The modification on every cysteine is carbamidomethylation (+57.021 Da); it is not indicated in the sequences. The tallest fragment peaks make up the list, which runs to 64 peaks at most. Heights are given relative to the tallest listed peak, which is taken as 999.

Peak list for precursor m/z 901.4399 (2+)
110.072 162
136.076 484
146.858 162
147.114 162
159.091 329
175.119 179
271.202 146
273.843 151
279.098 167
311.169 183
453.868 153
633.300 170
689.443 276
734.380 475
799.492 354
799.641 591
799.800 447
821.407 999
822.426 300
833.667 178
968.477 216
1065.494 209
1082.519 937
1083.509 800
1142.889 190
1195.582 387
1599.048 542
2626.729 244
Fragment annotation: immonium Y = 136.076; y1 = 175.119; b2 = 279.098; y6 = 734.380; y7 = 821.407; y8 = 968.477; y9-NH3 = 1065.494; y9 = 1082.519
Interpretation: YDLNTLNFSPSVFER
Assignment confidence: very likely
Formula: C82H120N20O26
Precursor mass error: -1.7 ppm
Bond coverage: 6 of 14
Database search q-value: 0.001
Protein: AMP deaminase, putative (Tb11.01.7390, Q381L1)
Organism: Trypanosoma brucei

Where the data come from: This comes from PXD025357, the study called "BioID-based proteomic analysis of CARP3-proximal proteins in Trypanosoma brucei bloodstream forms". Sampled organism(s): Trypanosoma brucei. Conditions of this sample: material: cells; time: bloodstream form. For digestion, trypsin was used. Spectra were acquired on Q Exactive. Processing: isotope clusters collapsed and converted to charge 1; other peaks left as measured.